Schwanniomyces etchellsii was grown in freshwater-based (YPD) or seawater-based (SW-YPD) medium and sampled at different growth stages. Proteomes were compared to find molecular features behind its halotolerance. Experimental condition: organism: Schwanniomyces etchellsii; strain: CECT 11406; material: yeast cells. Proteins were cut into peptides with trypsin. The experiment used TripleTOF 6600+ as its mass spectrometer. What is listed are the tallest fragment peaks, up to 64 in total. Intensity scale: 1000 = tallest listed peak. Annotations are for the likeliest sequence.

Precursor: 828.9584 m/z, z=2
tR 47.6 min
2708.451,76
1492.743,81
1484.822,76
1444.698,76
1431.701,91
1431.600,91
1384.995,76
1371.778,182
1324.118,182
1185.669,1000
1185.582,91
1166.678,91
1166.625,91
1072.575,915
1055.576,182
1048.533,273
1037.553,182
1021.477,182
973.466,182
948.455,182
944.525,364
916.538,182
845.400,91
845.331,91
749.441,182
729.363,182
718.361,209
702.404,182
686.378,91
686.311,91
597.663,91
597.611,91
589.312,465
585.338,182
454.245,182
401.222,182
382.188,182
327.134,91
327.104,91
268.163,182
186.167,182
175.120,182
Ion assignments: 175.120 is y1; 589.312 is y4; 944.525 is y7; 1072.575 is y8; 1185.669 is y9; 686.378 is y10++; 1484.822 is y11; 585.338 is b5; 454.245 is b4-H2O; 401.222 is int. TLW
Suggested sequence: ATLWIQELLWDLR, leaning, 75%; alternatively ATLWLQELLWDLR, doubtful, 20%
Measured neutral mass: 1655.902 Da